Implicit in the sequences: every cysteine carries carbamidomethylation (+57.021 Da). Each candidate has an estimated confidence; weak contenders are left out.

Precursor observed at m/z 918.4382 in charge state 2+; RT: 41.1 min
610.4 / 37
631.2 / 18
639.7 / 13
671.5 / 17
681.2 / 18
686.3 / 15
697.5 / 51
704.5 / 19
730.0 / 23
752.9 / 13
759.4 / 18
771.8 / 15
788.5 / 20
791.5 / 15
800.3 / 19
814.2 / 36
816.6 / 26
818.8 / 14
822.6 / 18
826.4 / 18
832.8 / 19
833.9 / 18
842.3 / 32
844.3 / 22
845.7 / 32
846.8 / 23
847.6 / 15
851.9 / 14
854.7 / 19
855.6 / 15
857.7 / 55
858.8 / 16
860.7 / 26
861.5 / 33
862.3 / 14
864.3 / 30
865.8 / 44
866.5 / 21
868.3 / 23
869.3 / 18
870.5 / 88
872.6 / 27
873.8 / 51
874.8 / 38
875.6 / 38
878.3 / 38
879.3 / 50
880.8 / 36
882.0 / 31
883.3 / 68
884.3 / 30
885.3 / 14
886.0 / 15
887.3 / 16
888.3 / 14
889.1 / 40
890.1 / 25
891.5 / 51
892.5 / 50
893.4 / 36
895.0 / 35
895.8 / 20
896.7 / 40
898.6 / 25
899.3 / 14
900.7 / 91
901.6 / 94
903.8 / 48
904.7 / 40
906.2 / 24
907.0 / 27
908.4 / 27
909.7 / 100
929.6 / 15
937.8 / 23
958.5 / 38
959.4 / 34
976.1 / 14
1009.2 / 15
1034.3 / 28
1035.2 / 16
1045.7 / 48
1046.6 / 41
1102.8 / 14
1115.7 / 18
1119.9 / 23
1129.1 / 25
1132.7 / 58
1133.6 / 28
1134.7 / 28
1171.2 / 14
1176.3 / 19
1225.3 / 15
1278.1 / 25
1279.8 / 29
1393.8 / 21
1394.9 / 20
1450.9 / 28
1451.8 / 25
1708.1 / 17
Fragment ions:
* 610.4 = y6+
* 697.5 = y7+
* 704.5 = b8+
* 791.5 = b9+
* 854.7 = y19++
* 901.6 = y9+
* 909.7 = prec-H2O++
* 958.5 = y10+
* 1045.7 = y11+
* 1132.7 = y12+
* 1133.6 = y12+ isotope
* 1279.8 = y13+
* 1393.8 = y15+
* 1394.9 = y15+ isotope
* 1450.9 = y16+
* 1451.8 = y16+ isotope
* 1708.1 = y19+
Best match: KGSIGGGFSSGGFSGGSFSR
Reliability: toss-up
Alternatives: KGSLGGGFSSGGFSGGSFSR (toss-up)
Neutral mass: 1834.862 Da

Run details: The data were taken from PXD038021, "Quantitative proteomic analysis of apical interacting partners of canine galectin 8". The sample is from Canis lupus familiaris. The study asks which apical surface proteins of polarized canine epithelial cells bind extracellular galectin 8, which lengthens primary cilia. Apical proteins were biotinylated, incubated with GST-galectin 8, purified by two-step affinity purification and identified by GeLC-MS/MS in two independent experiments. Experimental condition: treatment: GST-galectin 8 pull-down; extract: apical biotinylation and two-step affinity purification. Enzyme: trypsin. Instrument: LTQ Orbitrap Elite, CID. Expect fragment mass errors of up to 0.5 m/z.